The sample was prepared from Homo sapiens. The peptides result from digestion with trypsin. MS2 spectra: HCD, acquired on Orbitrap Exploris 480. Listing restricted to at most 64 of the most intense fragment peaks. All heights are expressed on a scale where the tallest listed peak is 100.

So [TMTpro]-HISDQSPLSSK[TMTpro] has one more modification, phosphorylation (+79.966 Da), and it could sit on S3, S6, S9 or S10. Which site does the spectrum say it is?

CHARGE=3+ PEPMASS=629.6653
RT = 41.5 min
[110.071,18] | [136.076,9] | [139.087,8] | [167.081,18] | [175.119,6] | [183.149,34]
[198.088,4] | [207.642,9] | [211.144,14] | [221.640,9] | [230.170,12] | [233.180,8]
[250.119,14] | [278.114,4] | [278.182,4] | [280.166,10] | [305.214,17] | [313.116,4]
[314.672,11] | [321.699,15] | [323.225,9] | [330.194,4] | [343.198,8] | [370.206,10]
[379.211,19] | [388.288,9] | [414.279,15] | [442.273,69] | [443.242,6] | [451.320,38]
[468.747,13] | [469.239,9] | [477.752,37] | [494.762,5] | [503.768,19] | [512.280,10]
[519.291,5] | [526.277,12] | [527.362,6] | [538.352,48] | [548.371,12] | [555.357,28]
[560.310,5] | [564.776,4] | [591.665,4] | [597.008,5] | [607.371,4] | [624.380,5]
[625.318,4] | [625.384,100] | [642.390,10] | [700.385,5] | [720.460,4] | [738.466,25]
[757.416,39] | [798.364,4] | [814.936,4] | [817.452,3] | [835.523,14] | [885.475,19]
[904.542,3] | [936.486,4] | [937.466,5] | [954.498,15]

Result: site S6, [TMTpro]-HISDQS[Phospho]PLSSK[TMTpro]. For b_4++ at 379.211, b_4 at 757.416 and b_5 at 885.475, S6 gives a match and placement on S3 gives none. Take y_3 at 625.384, y_4 at 738.466 and y_5 at 835.523: this evidence fits S6 and not S9. The ions y_2 at 538.352, y_3 at 625.384 and y_4 at 738.466 fit S6 and not S10.

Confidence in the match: almost certain
Explained peaks: 451.32 is y_1, 538.35 is y_2, 625.38 is y_3, 738.47 is y_4, 835.52 is y_5, 442.27 is b_1, 221.64 is b_1++, 555.36 is b_2, 278.18 is b_2++, 642.39 is b_3, 321.70 is b_3++, 757.42 is b_4, 379.21 is b_4++, 885.48 is b_5, 443.24 is b_5++, 607.37 is y_3-H2O, 720.46 is y_4-H2O, 904.54 is y_6-H3PO4, 624.38 is b_3-H2O, 370.21 is b_4-H2O++, 954.50 is b_6-H3PO4, 477.75 is b_6-H3PO4++, 526.28 is b_7-H3PO4++, 414.28 is a_1, 527.36 is a_2, 597.01 is precursor-H3PO4+++, 183.15 is int. PL-CO, 211.14 is int. PL, 110.07 is immonium H, 305.21 is intact tag